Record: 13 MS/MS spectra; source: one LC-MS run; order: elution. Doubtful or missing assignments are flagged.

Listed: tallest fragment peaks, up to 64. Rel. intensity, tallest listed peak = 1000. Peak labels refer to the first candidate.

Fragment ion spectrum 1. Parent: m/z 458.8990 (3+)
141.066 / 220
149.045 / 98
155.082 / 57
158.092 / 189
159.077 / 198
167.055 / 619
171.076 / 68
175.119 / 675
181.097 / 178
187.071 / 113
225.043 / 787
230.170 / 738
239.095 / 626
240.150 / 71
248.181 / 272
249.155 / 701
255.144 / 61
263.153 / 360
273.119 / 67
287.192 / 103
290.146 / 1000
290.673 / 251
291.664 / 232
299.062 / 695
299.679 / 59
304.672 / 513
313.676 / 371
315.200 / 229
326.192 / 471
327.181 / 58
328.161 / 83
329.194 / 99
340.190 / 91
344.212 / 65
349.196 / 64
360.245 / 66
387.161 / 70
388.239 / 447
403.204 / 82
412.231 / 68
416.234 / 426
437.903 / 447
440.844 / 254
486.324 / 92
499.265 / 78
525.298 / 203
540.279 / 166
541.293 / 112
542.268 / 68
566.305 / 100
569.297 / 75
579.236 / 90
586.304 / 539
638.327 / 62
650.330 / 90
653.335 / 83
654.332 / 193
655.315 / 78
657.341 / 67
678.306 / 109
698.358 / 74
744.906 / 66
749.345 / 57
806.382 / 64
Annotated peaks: 158.092 y1-NH3, 175.119 y1, 230.170 intact tag, 263.153 b3++, 273.119 y2-NH3, 287.192 b1, 290.146 y2, 304.672 b4-H2O++, 313.676 b4++, 340.190 b5-H2O++, 349.196 b5++, 360.245 a2, 387.161 y3-H2O, 388.239 b2, 525.298 b3, 579.236 y5, 678.306 y6, 749.345 y7
Match: [+229.1629]-GTHTAVSSN[+0.9840]DR (prob. 98%)

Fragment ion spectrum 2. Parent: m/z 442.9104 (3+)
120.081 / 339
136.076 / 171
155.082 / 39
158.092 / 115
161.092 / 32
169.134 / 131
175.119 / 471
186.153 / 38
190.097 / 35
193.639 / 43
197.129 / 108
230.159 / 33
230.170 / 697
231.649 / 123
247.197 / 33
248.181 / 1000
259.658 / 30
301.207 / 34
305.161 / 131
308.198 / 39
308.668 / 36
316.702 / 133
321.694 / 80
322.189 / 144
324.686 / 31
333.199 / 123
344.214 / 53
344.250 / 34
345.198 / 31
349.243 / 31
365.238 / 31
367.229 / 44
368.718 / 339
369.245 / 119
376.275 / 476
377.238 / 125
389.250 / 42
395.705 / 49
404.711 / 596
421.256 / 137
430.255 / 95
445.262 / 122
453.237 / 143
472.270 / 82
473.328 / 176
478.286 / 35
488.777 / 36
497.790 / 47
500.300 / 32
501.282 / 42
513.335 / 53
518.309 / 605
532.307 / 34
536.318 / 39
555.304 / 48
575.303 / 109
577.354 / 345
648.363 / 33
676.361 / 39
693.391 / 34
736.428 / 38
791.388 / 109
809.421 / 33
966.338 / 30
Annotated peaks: 120.081 imm F, 136.076 imm Y, 158.092 y1-NH3, 175.119 y1, 193.639 b1++, 230.170 intact tag, 259.658 y4++, 305.161 y2-NH3, 322.189 y2, 395.705 b5-H2O++, 404.711 b5++, 421.256 y3, 453.237 b6++, 500.300 y4-H2O, 501.282 y4-NH3, 518.309 y4, 532.307 b2-NH3, 676.361 b4-NH3, 693.391 b4, 791.388 b5-NH3
Match: [+229.1629]-RYGSDPVFR selected as M+1 (prob. 99%)

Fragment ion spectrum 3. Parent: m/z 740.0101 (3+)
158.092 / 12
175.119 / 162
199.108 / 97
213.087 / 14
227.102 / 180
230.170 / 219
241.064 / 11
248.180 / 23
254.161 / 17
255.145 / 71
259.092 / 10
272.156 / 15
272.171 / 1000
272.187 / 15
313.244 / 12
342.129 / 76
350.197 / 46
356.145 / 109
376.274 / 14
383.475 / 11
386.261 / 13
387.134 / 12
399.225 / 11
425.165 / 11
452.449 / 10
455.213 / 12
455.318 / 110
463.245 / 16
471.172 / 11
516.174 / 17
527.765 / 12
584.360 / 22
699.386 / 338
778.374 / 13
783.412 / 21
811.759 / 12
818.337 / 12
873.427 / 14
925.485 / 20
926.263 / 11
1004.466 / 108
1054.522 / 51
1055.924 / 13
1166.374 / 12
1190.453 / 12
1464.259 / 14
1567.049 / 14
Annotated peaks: 158.092 y1-NH3, 175.119 y1, 199.108 int PE-CO, 213.087 int DP, 227.102 int PE, 230.170 intact tag, 254.161 y2-H2O, 255.145 y2-NH3, 259.092 int EE, 272.171 y2, 342.129 int PED, 350.197 b4++, 356.145 int PEE, 387.134 int EC[+57.0215]P, 455.213 int PEEV, 455.318 b2, 463.245 b6++, 471.172 int EDPE, 516.174 int PEEC[+57.0215], 527.765 b7++, 584.360 b3, 699.386 b4, 778.374 y6, 925.485 b6, 1004.466 y8, 1054.522 b7
Match: K[+229.1629]PEDPEEC[+57.0215]PEEVYDPR (prob. 70%); or [+229.1629]-KPEDPEEC[+57.0215]PEEVYDPR (prob. 25%)
These differ only in where the modification sits.

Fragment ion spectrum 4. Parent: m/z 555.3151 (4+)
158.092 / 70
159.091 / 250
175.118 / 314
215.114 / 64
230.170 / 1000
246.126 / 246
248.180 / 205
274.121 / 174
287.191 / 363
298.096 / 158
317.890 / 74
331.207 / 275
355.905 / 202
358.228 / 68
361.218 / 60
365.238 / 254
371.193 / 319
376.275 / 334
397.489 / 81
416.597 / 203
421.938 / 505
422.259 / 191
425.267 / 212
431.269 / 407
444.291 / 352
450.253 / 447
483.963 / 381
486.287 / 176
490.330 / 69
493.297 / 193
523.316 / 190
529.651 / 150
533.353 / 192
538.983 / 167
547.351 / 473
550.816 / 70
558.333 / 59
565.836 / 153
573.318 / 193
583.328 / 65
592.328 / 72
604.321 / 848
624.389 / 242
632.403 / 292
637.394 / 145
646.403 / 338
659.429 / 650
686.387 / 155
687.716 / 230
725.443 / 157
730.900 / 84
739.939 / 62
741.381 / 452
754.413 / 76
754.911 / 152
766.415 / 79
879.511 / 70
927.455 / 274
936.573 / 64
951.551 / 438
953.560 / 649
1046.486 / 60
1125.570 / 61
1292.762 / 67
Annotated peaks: 158.092 y1-NH3, 175.118 y1, 230.170 intact tag, 358.228 b1, 361.218 y3, 486.287 b2, 565.836 y8++, 573.318 b3, 686.387 y6, 730.900 y12++, 766.415 b11++
Match: [+229.1629]-QQSIAGSADSK[+229.1629]PIDVSR selected as M+1 (prob. 65%)

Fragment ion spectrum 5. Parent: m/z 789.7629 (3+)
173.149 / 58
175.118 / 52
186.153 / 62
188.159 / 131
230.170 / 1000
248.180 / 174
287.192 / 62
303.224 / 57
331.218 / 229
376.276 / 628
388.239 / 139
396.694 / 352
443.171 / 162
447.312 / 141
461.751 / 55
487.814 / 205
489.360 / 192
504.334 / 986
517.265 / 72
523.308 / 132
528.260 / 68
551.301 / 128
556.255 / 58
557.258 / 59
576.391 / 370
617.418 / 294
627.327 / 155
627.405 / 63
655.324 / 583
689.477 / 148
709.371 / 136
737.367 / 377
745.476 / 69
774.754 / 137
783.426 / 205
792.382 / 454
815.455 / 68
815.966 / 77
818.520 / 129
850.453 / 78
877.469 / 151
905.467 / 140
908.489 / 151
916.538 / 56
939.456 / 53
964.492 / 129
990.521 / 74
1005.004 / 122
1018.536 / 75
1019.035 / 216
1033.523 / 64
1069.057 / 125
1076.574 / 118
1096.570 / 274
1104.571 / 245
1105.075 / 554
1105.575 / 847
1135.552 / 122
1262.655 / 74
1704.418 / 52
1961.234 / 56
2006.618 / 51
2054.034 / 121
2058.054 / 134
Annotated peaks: 230.170 intact tag, 303.224 a1, 331.218 b1, 376.276 y1, 388.239 b2, 487.814 y6++, 489.360 y2, 523.308 a3, 551.301 b3, 576.391 y3, 689.477 y4, 709.371 a5, 737.367 b5, 783.426 precursor-H2O+++, 815.455 y13++, 818.520 y5, 850.453 b6, 908.489 y15++, 939.456 b16++, 964.492 b7, 1018.536 y17++, 1019.035 y17++ 13C, 1135.552 b9
Match: [+229.1629]-TGYGELNGNAGEREISLK[+229.1629] selected as M+1 (prob. 99%)

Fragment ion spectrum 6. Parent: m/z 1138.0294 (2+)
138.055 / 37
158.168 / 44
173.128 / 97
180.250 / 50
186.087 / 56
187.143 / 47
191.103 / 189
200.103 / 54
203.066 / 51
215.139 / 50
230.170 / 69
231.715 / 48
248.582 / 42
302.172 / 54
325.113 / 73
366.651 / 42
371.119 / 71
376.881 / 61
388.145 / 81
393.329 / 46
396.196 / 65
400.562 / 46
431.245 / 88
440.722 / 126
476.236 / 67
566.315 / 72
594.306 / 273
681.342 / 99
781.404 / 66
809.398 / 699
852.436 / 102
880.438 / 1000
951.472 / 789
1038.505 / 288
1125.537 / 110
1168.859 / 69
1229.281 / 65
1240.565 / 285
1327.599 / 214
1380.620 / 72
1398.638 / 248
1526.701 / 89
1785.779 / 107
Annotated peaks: 186.087 int QG, 187.143 int LT-CO, 191.103 y2, 200.103 int QA, 203.066 int SN[+0.9840], 215.139 int LT, 230.170 intact tag, 302.172 int SLT, 388.145 int QGSD, 431.245 b3, 566.315 a4, 594.306 b4, 681.342 b5, 781.404 a6, 809.398 b6, 880.438 b7, 951.472 b8, 1038.505 b9, 1125.537 b10, 1240.565 b11, 1327.599 b12, 1380.620 b13-H2O, 1398.638 b13, 1526.701 b14, 1785.779 b17
Match: [+229.1629]-GGSYSQAASSN[+0.9840]SAQGSDVSLTA (prob. 99%)

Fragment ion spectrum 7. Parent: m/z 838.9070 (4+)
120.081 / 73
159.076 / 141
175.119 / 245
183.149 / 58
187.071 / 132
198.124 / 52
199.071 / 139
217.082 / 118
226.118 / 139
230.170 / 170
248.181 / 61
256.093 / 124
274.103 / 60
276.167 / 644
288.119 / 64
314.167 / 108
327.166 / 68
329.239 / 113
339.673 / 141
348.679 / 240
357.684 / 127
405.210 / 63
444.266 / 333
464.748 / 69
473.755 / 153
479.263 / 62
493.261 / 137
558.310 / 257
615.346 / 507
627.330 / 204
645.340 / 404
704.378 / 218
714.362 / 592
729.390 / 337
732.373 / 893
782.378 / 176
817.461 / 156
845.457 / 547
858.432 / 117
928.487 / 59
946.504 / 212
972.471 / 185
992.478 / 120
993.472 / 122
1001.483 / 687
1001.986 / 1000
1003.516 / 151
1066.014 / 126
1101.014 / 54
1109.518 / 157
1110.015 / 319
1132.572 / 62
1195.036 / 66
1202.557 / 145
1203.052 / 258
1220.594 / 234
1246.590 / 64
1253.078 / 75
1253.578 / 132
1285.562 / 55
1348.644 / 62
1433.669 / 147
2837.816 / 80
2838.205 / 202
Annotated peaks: 120.081 imm F, 159.076 int TG, 175.119 y1, 187.071 int GE, 198.124 int PQ-CO, 199.071 int ES-H2O, 217.082 int ES, 226.118 int PQ, 230.170 intact tag, 256.093 int GES-H2O, 274.103 int GES, 276.167 y2, 288.119 int TGE, 327.166 int PQT, 329.239 b1, 405.210 y3, 444.266 b2, 558.310 b3, 615.346 y5, 627.330 b4-H2O, 645.340 b4, 704.378 a5, 714.362 b5-H2O, 729.390 y6, 732.373 b5, 817.461 a6, 845.457 b6, 858.432 y7, 928.487 b7-H2O, 946.504 b7, 972.471 y8, 992.478 y17-H2O++, 1001.483 y17++, 1001.986 y17++ 13C, 1066.014 y18++, 1101.014 y19-NH3++, 1109.518 y19++, 1110.015 y19++ 13C, 1132.572 b9, 1202.557 y21++, 1203.052 y21++ 13C, 1220.594 y10, 1246.590 b21++, 1253.078 y22++, 1253.578 y22++ 13C, 1348.644 b11
Match: [+229.1629]-VDNSSLTGESEPQTRSPDFTNENPLETR selected as M+3 (prob. 99%)

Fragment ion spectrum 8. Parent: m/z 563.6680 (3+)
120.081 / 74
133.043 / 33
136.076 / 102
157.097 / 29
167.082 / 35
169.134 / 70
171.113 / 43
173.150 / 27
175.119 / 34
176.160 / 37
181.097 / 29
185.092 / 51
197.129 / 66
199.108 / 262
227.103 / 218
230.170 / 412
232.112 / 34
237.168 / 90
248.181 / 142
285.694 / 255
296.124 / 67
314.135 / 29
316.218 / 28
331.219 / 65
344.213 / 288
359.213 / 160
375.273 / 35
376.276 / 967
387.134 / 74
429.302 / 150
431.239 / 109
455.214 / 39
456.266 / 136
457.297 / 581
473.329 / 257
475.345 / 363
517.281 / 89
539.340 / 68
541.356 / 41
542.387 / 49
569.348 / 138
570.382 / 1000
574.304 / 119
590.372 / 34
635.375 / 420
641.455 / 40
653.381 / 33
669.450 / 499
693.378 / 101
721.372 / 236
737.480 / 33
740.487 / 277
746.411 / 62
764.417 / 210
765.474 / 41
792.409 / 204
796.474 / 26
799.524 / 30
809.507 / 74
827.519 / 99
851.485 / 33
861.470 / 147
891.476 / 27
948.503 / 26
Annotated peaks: 133.043 imm C(cam), 157.097 int SP-CO, 167.082 int SP-H2O, 171.113 int VA, 185.092 int SP, 199.108 int PE-CO, 227.103 int PE, 230.170 intact tag, 296.124 int SPE-H2O, 314.135 int SPE, 316.218 a1, 344.213 b1, 376.276 y1, 387.134 int PEC[+57.0215], 429.302 a2, 431.239 y5++, 457.297 b2, 475.345 y2, 542.387 a3, 570.382 b3, 635.375 y3, 641.455 a4, 669.450 b4, 740.487 b5, 746.411 y4-H2O, 764.417 y4, 799.524 a6, 809.507 b6-H2O, 827.519 b6, 861.470 y5, 948.503 y6
Match: [+229.1629]-NILVASPEC[+57.0215]VK[+229.1629] selected as M+1 (prob. 99%)

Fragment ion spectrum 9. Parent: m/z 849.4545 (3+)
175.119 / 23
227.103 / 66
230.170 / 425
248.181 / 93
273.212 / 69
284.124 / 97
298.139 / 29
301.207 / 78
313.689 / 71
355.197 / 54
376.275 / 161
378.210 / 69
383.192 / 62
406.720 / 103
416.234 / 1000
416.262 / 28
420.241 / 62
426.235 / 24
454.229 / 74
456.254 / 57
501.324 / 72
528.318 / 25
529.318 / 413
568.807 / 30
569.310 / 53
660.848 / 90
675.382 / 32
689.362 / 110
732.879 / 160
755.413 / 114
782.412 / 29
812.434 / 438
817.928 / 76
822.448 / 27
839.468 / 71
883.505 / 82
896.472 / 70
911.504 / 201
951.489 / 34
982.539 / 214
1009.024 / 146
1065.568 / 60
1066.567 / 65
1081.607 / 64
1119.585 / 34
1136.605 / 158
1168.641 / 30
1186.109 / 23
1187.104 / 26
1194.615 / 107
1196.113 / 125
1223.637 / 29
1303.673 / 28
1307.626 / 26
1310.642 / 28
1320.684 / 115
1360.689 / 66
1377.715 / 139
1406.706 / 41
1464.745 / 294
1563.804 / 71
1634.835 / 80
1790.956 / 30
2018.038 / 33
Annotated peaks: 227.103 int PE, 230.170 intact tag, 273.212 a1, 284.124 int PEG, 298.139 int PAE, 301.207 b1, 376.275 y1, 383.192 int PEGV, 416.234 b2, 420.241 y4++, 454.229 int PEGVA, 501.324 a3, 529.318 b3, 568.807 y7++, 569.310 y7++ 13C, 660.848 y9++, 675.382 y3-NH3, 689.362 y10++, 732.879 y11++, 755.413 b5, 782.412 y12++, 812.434 b6, 817.928 y13++, 822.448 y4-NH3, 839.468 y4, 883.505 a7, 911.504 b7, 951.489 y5-NH3, 982.539 b8, 1009.024 y17++, 1065.568 y18++, 1081.607 b9, 1119.585 y7-NH3, 1136.605 y7, 1168.641 b10, 1223.637 y8, 1303.673 y9-NH3, 1320.684 y9, 1360.689 y10-NH3, 1377.715 y10, 1464.745 y11, 1563.804 y12, 1634.835 y13, 1790.956 y15
Match: [+229.1629]-ADLPEGVAVSGPSPAEFC[+57.0215]RK[+229.1629] selected as M+1 (prob. 99%)

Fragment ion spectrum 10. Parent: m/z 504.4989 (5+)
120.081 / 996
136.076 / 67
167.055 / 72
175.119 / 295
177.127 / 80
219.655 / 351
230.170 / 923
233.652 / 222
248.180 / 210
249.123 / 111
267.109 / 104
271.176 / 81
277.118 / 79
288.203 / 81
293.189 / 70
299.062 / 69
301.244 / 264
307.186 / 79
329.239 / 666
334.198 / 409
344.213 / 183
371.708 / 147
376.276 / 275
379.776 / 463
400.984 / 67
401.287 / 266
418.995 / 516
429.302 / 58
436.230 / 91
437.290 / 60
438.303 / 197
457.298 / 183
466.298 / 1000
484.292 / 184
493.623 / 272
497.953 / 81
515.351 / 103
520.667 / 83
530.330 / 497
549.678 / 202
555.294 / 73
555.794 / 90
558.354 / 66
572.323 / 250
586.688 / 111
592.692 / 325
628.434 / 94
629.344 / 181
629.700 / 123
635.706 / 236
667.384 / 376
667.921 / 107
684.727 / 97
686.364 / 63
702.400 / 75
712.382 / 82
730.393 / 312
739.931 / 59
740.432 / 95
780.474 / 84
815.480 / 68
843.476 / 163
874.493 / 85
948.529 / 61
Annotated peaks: 120.081 imm F, 230.170 intact tag, 233.652 b2++, 249.123 int FE-CO, 277.118 int FE, 301.244 a1, 307.186 b3++, 329.239 b1, 371.708 b4++, 376.276 y1, 379.776 y4++, 436.230 b5++, 437.290 y5++, 438.303 a2, 466.298 b2, 515.351 y2-NH3, 520.667 y9+++, 549.678 y10+++, 558.354 y7++, 592.692 y11+++, 628.434 y3-NH3, 635.706 y12+++, 684.727 y13+++
Match: [+229.1629]-VHFEESSK[+229.1629]LEDLLRK[+229.1629] selected as M+1 (prob. 99%)

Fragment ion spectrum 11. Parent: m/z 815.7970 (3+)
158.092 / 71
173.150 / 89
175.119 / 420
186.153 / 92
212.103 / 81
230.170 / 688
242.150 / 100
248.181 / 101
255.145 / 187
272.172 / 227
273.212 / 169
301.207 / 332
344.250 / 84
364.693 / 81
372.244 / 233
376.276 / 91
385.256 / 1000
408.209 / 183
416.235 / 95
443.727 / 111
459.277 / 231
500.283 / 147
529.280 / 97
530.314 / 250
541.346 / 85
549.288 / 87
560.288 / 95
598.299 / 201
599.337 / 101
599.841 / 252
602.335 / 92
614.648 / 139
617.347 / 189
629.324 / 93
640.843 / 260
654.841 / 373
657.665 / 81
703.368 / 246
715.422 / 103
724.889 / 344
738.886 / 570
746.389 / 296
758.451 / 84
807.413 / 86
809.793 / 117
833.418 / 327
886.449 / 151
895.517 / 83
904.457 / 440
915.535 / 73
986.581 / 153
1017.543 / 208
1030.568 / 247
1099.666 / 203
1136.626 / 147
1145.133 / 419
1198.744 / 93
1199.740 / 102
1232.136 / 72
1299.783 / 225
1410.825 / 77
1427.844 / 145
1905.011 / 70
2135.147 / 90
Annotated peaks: 158.092 y1-NH3, 175.119 y1, 230.170 intact tag, 242.150 int LQ, 255.145 y2-NH3, 272.172 y2, 273.212 a1, 301.207 b1, 344.250 a2, 372.244 b2, 385.256 y3, 459.277 b3, 500.283 y4, 530.314 b4, 599.337 b5-H2O, 602.335 int K[+229.1629]ED, 617.347 b5, 629.324 y5, 715.422 int IK[+229.1629]ED, 746.389 b6, 809.793 precursor-NH3+++, 833.418 b7, 886.449 b8-H2O, 904.457 b8, 986.581 y6, 1017.543 b9, 1030.568 b16++, 1099.666 y7, 1198.744 y8, 1199.740 y8 13C, 1299.783 y9, 1410.825 y10-NH3, 1427.844 y10
Match: [+229.1629]-AASASESALQTVIK[+229.1629]EDLPR selected as M+1 (prob. 99%)

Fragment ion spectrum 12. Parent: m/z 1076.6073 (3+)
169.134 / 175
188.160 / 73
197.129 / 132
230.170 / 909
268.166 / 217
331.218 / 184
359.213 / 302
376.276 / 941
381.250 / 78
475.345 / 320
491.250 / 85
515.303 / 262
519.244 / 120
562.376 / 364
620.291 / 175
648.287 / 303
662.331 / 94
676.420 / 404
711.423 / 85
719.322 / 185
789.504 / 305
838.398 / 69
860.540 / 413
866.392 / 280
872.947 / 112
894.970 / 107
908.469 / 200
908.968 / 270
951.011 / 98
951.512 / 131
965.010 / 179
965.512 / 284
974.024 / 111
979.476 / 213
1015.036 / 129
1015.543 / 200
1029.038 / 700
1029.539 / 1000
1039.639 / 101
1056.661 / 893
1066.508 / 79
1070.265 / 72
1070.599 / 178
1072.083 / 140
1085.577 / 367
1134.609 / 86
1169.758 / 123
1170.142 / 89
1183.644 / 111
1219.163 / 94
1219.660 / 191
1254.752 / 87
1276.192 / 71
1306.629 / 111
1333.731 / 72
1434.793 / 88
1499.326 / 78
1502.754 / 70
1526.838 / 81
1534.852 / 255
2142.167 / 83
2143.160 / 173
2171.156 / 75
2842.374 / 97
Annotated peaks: 169.134 int PV-CO, 197.129 int PV, 230.170 intact tag, 268.166 int PVA, 331.218 a1, 359.213 b1, 376.276 y1, 381.250 int LPVA, 475.345 y2, 491.250 a2, 519.244 b2, 562.376 y3, 620.291 a3, 648.287 b3, 662.331 b9++, 676.420 y4, 719.322 b4, 789.504 y5, 838.398 a5, 860.540 y6, 866.392 b5, 872.947 b14++, 908.469 b15++, 908.968 b15++ 13C, 965.010 b16++, 965.512 b16++ 13C, 979.476 b6, 1029.038 b17++, 1029.539 b17++ 13C, 1039.639 y8-NH3, 1056.661 y8, 1066.508 b7, 1070.265 precursor-NH3+++, 1070.599 precursor-NH3+++ 13C, 1085.577 b18++, 1183.644 b20++, 1219.163 b21++, 1219.660 b21++ 13C, 1306.629 b9-NH3, 1502.754 b11-NH3
Match: [+229.1629]-EC[+57.0215]EAFLSTRPVGPAALQLPVALNSVK[+229.1629] selected as M+2 (prob. 98%)

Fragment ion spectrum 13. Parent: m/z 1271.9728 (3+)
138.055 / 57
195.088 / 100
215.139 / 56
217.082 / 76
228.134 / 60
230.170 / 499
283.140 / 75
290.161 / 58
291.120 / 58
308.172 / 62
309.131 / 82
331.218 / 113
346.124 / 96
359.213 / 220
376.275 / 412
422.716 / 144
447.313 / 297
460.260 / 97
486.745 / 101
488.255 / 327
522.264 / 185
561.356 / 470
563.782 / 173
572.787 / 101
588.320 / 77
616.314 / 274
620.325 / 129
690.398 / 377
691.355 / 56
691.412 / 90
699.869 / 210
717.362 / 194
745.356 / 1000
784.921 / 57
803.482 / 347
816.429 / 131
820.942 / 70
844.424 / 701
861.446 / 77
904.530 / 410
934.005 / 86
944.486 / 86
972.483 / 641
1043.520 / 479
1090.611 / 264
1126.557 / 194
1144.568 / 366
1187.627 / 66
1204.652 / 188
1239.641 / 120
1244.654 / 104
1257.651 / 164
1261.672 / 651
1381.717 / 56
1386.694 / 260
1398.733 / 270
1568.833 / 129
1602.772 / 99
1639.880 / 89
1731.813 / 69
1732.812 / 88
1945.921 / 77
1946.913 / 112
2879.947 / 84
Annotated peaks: 195.088 int HG, 215.139 int TL, 217.082 int ES, 228.134 int VQ, 230.170 intact tag, 308.172 int GLH, 309.131 int HGN, 331.218 a1, 346.124 int ESE, 359.213 b1, 376.275 y1, 447.313 y2, 460.260 a2, 488.255 b2, 561.356 y3, 588.320 a3, 616.314 b3, 690.398 y4, 691.355 y10-NH3++, 699.869 y10++, 717.362 a4, 745.356 b4, 784.921 y12++, 803.482 y5, 816.429 a5, 844.424 b5, 904.530 y6, 934.005 y15++, 944.486 a6, 972.483 b6, 1043.520 b7, 1090.611 y7, 1126.557 b8-H2O, 1144.568 b8, 1187.627 y8-NH3, 1204.652 y8, 1239.641 b9-H2O, 1244.654 y9-NH3, 1257.651 b9, 1261.672 y9, 1381.717 y10-NH3, 1386.694 b10, 1398.733 y10, 1568.833 y12, 1602.772 b12, 1639.880 y13, 1731.813 b13, 1732.812 b13 13C, 1945.921 b15, 1946.913 b15 13C
Match: [+229.1629]-EEQEVQATLESEEVDLNAGLHGNWTLENAK[+229.1629] selected as M+2 (prob. 98%)

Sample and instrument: Origin (species): Homo sapiens. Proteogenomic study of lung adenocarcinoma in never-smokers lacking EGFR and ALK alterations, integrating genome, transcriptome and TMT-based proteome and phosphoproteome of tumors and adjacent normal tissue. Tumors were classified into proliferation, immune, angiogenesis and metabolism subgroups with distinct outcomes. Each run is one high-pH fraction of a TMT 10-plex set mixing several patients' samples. Recorded for this sample: material: lung tissue; clinical group: never-smoker lung adenocarcinoma without EGFR or ALK alteration; extract: tryptic peptides, high-pH reversed-phase fraction, global proteome; fraction: 12. Proteins were proteolysed with trypsin. Instrument and fragmentation method: Q Exactive, HCD.